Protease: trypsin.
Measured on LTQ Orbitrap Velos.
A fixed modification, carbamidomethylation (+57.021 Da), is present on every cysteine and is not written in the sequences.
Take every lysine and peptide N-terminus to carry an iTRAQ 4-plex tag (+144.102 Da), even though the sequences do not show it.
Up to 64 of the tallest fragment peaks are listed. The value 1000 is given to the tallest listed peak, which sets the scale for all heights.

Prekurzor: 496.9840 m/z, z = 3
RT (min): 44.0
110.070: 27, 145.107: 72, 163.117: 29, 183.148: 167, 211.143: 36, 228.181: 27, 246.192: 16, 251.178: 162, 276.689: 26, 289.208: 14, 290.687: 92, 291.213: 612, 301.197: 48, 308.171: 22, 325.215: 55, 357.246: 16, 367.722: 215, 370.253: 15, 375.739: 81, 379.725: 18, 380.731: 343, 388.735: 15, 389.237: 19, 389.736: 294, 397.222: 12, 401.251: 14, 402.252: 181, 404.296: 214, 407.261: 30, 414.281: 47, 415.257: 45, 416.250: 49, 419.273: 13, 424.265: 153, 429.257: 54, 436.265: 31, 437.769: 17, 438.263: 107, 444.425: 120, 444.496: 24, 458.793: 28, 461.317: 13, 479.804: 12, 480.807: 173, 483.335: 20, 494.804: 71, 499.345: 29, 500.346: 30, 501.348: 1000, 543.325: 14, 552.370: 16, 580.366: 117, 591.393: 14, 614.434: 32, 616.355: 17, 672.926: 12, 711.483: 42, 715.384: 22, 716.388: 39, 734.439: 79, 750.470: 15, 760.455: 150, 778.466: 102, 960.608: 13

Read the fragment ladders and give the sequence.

Precursor at m/z 496.9840 and 3+, hence neutral mass 1487.930 Da.

y series | from C-terminus | start H2O + H+ (19.018):
y1 291.213: +272.195 = K(+144.10)
y2 404.296: +113.083 = L/I
y3 501.348: +97.052 = P
y4 614.434: +113.086 = L/I
y5 711.483: +97.049 = P
From the last y ion to the whole peptide (MH+): 777.45 = a gap that this step does not resolve

The b ladder begins at 1.007 (a proton) and is read from the N-terminus:
b1 308.171: +307.164 = Y with the terminal +144.10
b2 580.366: +272.195 = K(+144.10)
b4 778.466: +198.100 = a gap, perhaps P + T

Putting the steps together: YK<gap 198.100>PLPLK. This is not a full sequence. Each L may be isoleucine.

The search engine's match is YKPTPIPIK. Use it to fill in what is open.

PT accounts for the 198.100 gap (calc. 198.100).
Whole peptide: calculated 1487.944 Da, measured 1487.930.

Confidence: 0.99
Marked peaks: 291.21 is y1, 404.30 is y2, 501.35 is y3, 251.18 is y3^2, 614.43 is y4, 711.48 is y5, 591.39 is y8^2, 308.17 is b1, 580.37 is b2, 290.69 is b2^2, 778.47 is b4, 389.74 is b4^2, 438.26 is b5^2, 494.80 is b6^2, 543.33 is b7^2, 483.34 is y3-H2O, 760.46 is b4-H2O, 380.73 is b4-H2O^2, 429.26 is b5-H2O^2, 552.37 is a2, 750.47 is a4, 183.15 is PI-CO internal, 211.14 is PI internal, 370.25 is KP internal, 145.11 is tag ion